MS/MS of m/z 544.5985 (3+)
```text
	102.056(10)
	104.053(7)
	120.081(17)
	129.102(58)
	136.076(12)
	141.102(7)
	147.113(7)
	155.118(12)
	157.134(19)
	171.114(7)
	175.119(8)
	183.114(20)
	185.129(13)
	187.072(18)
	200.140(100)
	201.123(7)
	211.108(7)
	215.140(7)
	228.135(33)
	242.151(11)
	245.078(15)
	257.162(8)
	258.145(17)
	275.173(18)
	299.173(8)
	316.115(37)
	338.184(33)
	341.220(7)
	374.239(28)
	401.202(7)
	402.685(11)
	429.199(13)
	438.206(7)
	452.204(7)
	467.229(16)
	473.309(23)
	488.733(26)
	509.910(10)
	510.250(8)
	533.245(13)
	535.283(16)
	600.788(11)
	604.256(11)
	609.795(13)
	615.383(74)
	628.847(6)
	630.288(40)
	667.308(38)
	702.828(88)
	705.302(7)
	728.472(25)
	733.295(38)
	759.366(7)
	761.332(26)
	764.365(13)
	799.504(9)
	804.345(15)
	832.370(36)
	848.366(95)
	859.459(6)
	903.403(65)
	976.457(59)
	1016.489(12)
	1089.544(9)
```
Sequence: NLADEIKSMYEYR
Match probability: 0.99
Modifications: none
Precursor mass error: +4.6 ppm
Source protein: RNA 2'-O-methyl modification protein (NOP5/NOP56) (MMP0596, Q6LZM8)
Neutral mass: 1630.774 Da
Matched peaks: {"a2": 200.14, "y6": 848.37, "y11++": 702.83, "y7": 976.46, "y4": 630.29, "y10++": 667.31, "int. ADE": 316.12, "y2": 338.18, "b2": 228.14, "y5": 761.33, "y7++": 488.73, "int. LA-CO": 157.13, "int. AD": 187.07, "y3": 467.23, "int. DE": 245.08, "int. LA": 185.13, "int. LADE": 429.20, "y9++": 609.80, "imm Y": 136.08, "y9-H2O++": 600.79, "imm E": 102.06, "y8": 1089.54, "b3": 299.17, "y1": 175.12, "b2-NH3": 211.11, "y12++": 759.37, "imm M": 104.05}
Probable second peptide in the scan: GFDHFEVALAAVVQK (3+, m/z 544.29): y1 147.11, y2 275.17, y3 374.24, y4 473.31, b5 604.26, y6 615.38, y7 728.47, b6 733.30, y8 799.50, b7 832.37, b8 903.40, b9 1016.49

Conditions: Species listed for the study: Nitratidesulfovibrio vulgaris str. Hildenborough and Methanococcus maripaludis S2. Proteins were digested with trypsin. Peptides were fragmented with HCD and the spectra were recorded on Orbitrap Exploris 480.